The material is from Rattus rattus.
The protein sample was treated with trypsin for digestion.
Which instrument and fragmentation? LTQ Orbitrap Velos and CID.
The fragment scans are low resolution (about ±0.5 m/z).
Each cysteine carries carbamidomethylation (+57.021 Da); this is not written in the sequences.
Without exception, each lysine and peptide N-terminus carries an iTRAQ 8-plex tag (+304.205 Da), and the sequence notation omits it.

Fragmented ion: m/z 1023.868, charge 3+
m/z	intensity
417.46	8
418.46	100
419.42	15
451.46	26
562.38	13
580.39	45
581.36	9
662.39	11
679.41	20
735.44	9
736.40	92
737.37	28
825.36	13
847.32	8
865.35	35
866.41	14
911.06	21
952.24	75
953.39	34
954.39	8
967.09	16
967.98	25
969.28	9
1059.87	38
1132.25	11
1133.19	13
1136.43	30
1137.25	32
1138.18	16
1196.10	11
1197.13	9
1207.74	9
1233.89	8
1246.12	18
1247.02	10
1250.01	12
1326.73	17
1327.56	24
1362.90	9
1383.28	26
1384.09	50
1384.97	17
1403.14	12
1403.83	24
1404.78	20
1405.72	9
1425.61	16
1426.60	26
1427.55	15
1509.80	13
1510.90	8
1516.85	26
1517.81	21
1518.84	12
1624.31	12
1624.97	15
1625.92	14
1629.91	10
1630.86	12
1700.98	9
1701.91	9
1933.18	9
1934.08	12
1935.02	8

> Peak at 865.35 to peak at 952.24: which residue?
The gap amounts to 86.89; the matching residue is serine (S) at residue mass 87.03.

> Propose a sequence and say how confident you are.
IPFYGSYTEM(+15.99)DPVIIASEGVEK
Conf.: 0.99
Also possible: -

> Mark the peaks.
418.46 [b(1)], 736.40 [y(4)], 952.24 [y(6)], 580.39 [y(2)], 1059.87 [b(16) 2+], 865.35 [y(5)], 953.39 [y(6) 13C], 1136.43 [y(8)], 737.37 [y(4) 13C], 451.46 [y(1)], 967.98 [b(14) 2+], 911.06 [b(13) 2+], 679.41 [y(3)], 1246.12 [b(20) 2+], 1326.73 [y(21) 2+], 419.42 [b(1) 13C], 866.41 [y(5) 13C], 1509.80 [b(10)], 825.36 [b(4)], 562.38 [y(2)-H2O], 1934.08 [b(14)], 662.39 [b(3)], 969.28 [y(15) 2+ or b(6)], 581.36 [y(2) 13C], 1935.02 [b(14) 13C], 1510.90 [b(10) 13C]

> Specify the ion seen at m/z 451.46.
The annotation at m/z 451.46 is y(1), which stands for the last residue (K), charge 1+.

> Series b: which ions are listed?
b1, b3, b4, b10, b13, b14, b16 and b20.

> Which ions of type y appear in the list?
y1, y2, y3, y4, y5, y6, y8 and y21.

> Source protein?
Signal recognition particle subunit SRP54 (Srp54, Q6AYB5, Rattus norvegicus), residues 157 to 178.